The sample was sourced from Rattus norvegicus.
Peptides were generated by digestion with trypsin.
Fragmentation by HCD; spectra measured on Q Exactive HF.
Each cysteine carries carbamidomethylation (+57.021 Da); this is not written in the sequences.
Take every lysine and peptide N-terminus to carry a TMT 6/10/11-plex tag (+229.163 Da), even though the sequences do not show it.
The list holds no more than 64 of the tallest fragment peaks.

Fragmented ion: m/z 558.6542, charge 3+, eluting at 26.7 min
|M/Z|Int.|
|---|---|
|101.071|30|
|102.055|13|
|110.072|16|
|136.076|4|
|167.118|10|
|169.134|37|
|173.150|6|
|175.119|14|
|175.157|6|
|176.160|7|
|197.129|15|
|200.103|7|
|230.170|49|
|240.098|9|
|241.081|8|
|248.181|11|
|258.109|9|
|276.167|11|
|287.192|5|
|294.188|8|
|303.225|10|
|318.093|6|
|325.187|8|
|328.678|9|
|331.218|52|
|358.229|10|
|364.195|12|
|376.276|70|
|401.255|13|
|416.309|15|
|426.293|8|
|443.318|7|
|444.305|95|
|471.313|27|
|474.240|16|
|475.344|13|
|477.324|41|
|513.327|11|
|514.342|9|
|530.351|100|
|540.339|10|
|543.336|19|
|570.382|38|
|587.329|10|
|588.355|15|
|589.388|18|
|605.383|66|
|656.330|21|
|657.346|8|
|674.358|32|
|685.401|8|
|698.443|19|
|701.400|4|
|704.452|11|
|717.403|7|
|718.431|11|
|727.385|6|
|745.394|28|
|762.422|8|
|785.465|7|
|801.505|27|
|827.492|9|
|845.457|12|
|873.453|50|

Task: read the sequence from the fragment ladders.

Converting the precursor at m/z 558.6542 (3+) to neutral mass gives 1672.941 Da.

y series, reading in from the C-terminus, initial value water plus a proton (19.018):
y1 376.276: +357.258 = K(+229.16)
y2 477.324: +101.048 = T
y3 605.383: +128.059 = Q
y4 704.452: +99.069 = V
y5 801.505: +97.053 = P
MH+ - last y ion: 872.44 = residues not identified by this step

Reading the b ions from the N-terminus, with a proton (1.007) as the start:
b2 474.240: +473.233 = a gap that may be D + E, or M(+15.99) + P, after taking off the terminal +229.16 (this step gives no order)
b3 587.329: +113.089 = L/I
b4 674.358: +87.029 = S
b5 745.394: +71.036 = A
b6 873.453: +128.059 = Q

The steps fix {473.233}LSAQPVQTK, where a mass stands for residues that they leave open. Read L as L or I.

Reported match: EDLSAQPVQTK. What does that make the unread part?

Gap 473.233 -> [TMT6plex]-ED (473.232)
Its calculated mass is 1672.940 Da, and the precursor gives 1672.941.

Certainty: 99%
Peak annotations: 101.07 [immonium Q], 102.06 [immonium E], 230.17 [tag ion], 294.19 [y3-H2O++], 325.19 [QPV internal], 331.22 [a1], 376.28 [y1], 401.26 [y5++], 474.24 [b2], 477.32 [y2], 587.33 [b3], 588.36 [y3-NH3], 605.38 [y3], 674.36 [b4], 704.45 [y4], 717.40 [a5], 727.39 [b5-H2O], 745.39 [b5], 801.51 [y5], 845.46 [a6], 873.45 [b6]